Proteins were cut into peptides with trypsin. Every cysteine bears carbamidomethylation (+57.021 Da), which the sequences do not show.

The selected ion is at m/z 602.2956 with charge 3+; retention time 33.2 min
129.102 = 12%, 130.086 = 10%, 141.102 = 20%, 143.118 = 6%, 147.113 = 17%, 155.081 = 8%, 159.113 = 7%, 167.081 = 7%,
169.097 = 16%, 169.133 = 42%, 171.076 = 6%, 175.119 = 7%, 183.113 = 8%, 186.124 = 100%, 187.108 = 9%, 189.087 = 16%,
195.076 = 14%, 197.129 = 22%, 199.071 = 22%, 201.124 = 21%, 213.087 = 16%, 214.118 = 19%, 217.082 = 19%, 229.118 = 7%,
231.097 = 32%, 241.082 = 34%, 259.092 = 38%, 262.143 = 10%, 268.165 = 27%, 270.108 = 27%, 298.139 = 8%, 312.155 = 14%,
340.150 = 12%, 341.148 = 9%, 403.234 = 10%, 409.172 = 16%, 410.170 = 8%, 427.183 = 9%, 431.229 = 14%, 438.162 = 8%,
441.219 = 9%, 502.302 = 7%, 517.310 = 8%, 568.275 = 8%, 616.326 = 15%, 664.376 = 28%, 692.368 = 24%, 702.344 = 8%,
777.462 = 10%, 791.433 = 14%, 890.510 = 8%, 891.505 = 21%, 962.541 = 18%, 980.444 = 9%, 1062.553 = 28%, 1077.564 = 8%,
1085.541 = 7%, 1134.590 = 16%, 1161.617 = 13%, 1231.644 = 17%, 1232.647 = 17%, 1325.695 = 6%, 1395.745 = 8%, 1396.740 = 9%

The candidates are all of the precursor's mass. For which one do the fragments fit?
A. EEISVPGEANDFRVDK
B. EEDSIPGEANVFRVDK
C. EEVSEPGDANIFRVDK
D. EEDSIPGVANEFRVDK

Option C.

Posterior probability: 99%
Labelled peaks: b2 at 259.092; b2-H2O at 241.082; a2 at 231.097; y5 at 664.376; internal-PGD at 270.108; y7 at 891.505; y8 at 962.541; y1 at 147.113; y11 M+1 at 1232.647; y11 at 1231.644; y10 at 1134.590; y11(2+) at 616.326; y1-H2O at 129.102; b3-H2O at 340.150; y1-NH3 at 130.086; y6 at 777.462; y2 at 262.143; b4-H2O at 427.183; internal-PGDA at 341.148; y9 at 1077.564; y4 at 517.310; internal-PGDANI at 568.275